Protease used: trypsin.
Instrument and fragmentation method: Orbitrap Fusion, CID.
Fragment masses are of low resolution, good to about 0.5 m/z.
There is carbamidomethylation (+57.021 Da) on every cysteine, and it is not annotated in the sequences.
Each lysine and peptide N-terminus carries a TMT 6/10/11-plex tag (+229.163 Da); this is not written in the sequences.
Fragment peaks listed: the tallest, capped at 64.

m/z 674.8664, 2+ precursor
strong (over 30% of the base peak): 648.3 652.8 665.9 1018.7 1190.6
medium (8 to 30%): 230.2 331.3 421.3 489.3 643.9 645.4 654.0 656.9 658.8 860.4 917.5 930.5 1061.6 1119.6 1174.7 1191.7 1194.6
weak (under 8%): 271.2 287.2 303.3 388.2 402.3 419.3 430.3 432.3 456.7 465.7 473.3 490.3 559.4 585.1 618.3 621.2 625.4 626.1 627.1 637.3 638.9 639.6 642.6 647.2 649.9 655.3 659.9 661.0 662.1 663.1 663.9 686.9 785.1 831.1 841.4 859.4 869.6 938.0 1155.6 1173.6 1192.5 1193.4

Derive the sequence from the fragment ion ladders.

The precursor at m/z 674.8664 with charge 2+ has a neutral mass of 1347.718 Da.

y series from the C-terminal end, starting value H2O + H+ (19.018):
y(n) 419.3: +400.3 = residues not identified by this step
y(n) 490.3: +71.0 = A
y(n) 860.4: +370.1 = residues not identified by this step
y(n) 917.5: +57.1 = G
y(n) 1018.7: +101.2 = T
Final y -> MH+: 330.0 = T with the terminal +229.16

b ions: N-terminus first, starting mass one proton (1.007):
b1 331.3: +330.3 = T with the terminal +229.16
b2 432.3: +101.0 = T
b3 489.3: +57.0 = G
b(n) 859.4: +370.1 = residues not identified by this step
b(n) 930.5: +71.1 = A
b(n) 1061.6: +131.1 = M
b(n) 1174.7: +113.1 = L/I
The last b ion falls 156.0 short of MH+ minus water, which corresponds to R

Partial sequence: TTG[gap 370.1]AMLR. I and L are not distinguished.

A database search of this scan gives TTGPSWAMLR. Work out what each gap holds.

The gap of 370.1 is PSW, calculated 370.164.
Calculated mass 1347.717 Da; observed 1347.718 Da.

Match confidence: 99%
Explained peaks: {"665.9": "p-H2O(2+)", "1018.7": "y9", "1061.6": "b8", "917.5": "y8", "930.5": "b7", "1174.7": "b9", "860.4": "y7", "331.3": "b1", "489.3": "b3", "645.4": "a5", "655.3": "b5-H2O", "859.4": "b6", "432.3": "b2", "303.3": "a1", "490.3": "y4", "402.3": "y3-NH3", "271.2": "y2-NH3", "473.3": "y4-NH3", "419.3": "y3"}